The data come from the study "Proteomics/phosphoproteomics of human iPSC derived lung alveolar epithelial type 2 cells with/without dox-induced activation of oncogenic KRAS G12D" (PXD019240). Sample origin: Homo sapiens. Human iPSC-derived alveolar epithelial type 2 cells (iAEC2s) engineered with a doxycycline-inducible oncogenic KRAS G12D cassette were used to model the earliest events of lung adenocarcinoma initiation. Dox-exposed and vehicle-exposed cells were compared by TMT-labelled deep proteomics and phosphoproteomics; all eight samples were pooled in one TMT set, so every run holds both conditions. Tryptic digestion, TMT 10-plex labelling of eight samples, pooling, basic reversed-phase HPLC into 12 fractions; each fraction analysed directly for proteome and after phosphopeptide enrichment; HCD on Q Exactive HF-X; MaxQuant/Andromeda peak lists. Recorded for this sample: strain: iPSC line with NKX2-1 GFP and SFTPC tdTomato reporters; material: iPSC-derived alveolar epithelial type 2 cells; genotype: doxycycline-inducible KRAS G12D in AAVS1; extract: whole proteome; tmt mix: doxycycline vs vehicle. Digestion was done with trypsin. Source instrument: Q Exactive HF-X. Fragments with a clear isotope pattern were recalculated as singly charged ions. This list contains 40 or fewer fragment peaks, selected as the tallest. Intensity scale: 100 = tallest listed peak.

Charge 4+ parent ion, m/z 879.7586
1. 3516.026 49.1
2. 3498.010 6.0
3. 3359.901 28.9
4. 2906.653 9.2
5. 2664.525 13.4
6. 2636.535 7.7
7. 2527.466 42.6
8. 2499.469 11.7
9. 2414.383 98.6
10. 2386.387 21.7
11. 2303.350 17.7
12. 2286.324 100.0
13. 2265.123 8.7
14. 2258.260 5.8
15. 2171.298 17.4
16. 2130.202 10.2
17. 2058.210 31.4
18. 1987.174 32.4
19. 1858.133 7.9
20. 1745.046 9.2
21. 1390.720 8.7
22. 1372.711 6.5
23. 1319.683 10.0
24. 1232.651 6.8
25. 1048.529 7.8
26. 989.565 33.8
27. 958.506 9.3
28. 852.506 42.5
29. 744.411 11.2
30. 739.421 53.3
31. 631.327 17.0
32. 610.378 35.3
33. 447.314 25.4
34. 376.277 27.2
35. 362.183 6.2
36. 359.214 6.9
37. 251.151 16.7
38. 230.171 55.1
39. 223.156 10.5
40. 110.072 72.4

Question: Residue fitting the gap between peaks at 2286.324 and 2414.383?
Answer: The residue matching the gap of 128.059 is glutamine (Q), residue mass 128.059.

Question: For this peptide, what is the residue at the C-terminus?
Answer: Lysine, written K.

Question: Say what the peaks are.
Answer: y1 (376.277) | y2 (447.314) | y3 (610.378) | y4 (739.421) | y5 (852.506) | y6 (989.565) | b1 (359.214) | b9 (1745.046) | b10 (1858.133) | b11 (1987.174) | b12 (2058.210) | b13 (2171.298) | b14 (2286.324) | b15 (2414.383) | b16 (2527.466) | b17 (2664.525) | b19 (2906.653) | a15 (2386.387) | a16 (2499.469) | a17 (2636.535) | precursor (3516.026) | int(LH-CO) (223.156) | int(LH) (251.151) | H immonium (110.072) | intact tag (230.171)

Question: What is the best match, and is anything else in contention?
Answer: [TMT6plex]-EALEK[TMT6plex]TEK[TMT6plex]QLEAIDQLHLEYAK[TMT6plex]
Match confidence: 0.99

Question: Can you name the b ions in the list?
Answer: b1, b9, b10, b11, b12, b13, b14, b15, b16, b17 and b19.

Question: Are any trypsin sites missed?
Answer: 2 (after K5 and K8).

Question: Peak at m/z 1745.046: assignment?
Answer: m/z 1745.046 is assigned as b9, that is, the first 9 residues (EALEKTEKQ), charge 1+.